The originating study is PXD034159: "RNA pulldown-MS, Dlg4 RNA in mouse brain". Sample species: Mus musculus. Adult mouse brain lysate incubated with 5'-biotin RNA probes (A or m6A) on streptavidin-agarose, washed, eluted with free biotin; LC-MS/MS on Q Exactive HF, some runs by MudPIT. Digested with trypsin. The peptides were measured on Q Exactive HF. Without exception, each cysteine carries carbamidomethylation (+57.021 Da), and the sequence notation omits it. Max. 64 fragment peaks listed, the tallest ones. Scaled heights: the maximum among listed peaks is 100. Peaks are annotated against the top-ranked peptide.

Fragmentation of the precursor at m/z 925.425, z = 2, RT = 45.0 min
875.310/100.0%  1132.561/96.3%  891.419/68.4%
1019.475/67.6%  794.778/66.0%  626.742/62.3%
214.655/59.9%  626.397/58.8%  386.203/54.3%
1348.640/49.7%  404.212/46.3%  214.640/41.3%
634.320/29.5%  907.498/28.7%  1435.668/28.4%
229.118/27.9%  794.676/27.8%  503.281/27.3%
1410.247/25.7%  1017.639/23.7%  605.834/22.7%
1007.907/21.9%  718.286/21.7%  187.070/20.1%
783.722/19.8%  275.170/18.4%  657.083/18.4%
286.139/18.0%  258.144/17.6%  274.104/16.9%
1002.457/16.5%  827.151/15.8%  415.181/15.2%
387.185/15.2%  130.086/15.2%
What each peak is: {"y2 +QK": 275.170, "y3 +E": 404.212, "y4 +V": 503.281, "y5 +M": 634.320, "y7 +EQ": 891.419, "y8 +Q": 1019.475, "y9 +L": 1132.561, "y11 +SE": 1348.640, "y12 +S": 1435.668, "b2 +LD": 229.118, "b3 +G": 286.139, "b4 +E": 415.181, "b7 +SSE": 718.286, "y1-NH3": 130.086, "y3-H2O": 386.203, "y3-NH3": 387.185, "y8-NH3": 1002.457, "a3": 258.144, "internal GE": 187.070, "internal GES": 274.104}
Best match: LDGESSELQEQMVEQK
Reliability: 0.99
Calculated mass: 1848.8411 Da
Intensity explained: 53%
From protein: Myosin-14 (Myh14, Q6URW6)
Position in protein: 1081-1096
Protein's organism: Mus musculus